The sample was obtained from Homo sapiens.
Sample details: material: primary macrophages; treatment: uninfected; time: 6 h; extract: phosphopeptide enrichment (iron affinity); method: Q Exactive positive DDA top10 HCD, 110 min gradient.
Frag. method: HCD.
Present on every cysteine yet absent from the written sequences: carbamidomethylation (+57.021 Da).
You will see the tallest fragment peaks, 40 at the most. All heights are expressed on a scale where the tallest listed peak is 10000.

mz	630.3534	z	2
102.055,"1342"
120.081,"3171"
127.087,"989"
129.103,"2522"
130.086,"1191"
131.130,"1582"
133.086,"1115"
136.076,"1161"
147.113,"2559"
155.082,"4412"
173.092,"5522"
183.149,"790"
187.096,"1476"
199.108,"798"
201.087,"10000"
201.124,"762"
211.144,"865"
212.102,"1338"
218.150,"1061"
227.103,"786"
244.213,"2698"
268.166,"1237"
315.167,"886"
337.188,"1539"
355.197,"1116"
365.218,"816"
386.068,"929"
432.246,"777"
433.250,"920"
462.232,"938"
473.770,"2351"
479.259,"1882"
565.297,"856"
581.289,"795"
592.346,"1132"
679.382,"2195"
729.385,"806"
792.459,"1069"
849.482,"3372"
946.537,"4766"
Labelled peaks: y1 +K 147.113; y2 +A 218.150; y3 +F 365.218; y4 +N 479.259; y5 +I 592.346; y6 +S 679.382; y7 +L 792.459; y8 +G 849.482; y9 +P 946.537; y9^2 473.770; b2 +AE 201.087; y1-18 129.103; y1-17 130.086; y2-17 201.124; y4-17 462.232; a2 173.092; PG-28 internal 127.087; PG internal 155.082; IP-28 internal 183.149; IP internal 211.144; IPG internal 268.166; SIN internal 315.167; PGLS internal 355.197; imm. E 102.055; imm. F 120.081
Top hit: AEIPGLSINFAK, probability 99%
Matched intensity: 76% | Cleavages seen: 10 of 11 | Protein match: Peroxisomal multifunctional enzyme type 2 (HSD17B4, P51659) | Organism: Homo sapiens | Order not fixed by the main ion series: A1-E2